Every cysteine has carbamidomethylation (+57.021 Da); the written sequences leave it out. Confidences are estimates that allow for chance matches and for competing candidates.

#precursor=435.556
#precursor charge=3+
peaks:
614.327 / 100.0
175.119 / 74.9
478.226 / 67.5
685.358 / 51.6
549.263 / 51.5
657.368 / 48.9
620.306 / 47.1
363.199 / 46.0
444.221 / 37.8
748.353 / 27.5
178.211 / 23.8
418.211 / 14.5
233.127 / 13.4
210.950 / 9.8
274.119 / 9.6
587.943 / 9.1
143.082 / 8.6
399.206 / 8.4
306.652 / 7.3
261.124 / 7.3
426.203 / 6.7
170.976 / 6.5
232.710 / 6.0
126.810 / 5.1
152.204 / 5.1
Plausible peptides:
  RAESLGAAADTSR: 0.99
Mods: none | Elemental formula: C51H89N19O21 | Intensity explained: 81% | Protein match: Uncharacterized protein LOC113494126 isoform X1 (LOC113494126, A0A7E5VIJ3) | Position in protein: 6285-6297 | Species: Trichoplusia ni | Order taken from the database: R1-S4, T11-S12
Fragment matches:
143.082,internal AA
175.119,y1
363.199,y3
444.221,b4
478.226,y4
549.263,y5
614.327,b6
620.306,y6
657.368,a7
685.358,b7
748.353,y8

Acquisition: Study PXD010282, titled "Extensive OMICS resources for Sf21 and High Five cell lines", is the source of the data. Species listed for the study: Spodoptera frugiperda and Trichoplusia ni. Sample details: strain: High Five; material: cells; extract: tryptic peptides, high pH reversed-phase prefractionated; method: MaxQuant Andromeda peak list, HCD FTMS. Enzyme: trypsin. Where isotope peaks gave a fragment's charge, it was converted to its singly charged m/z.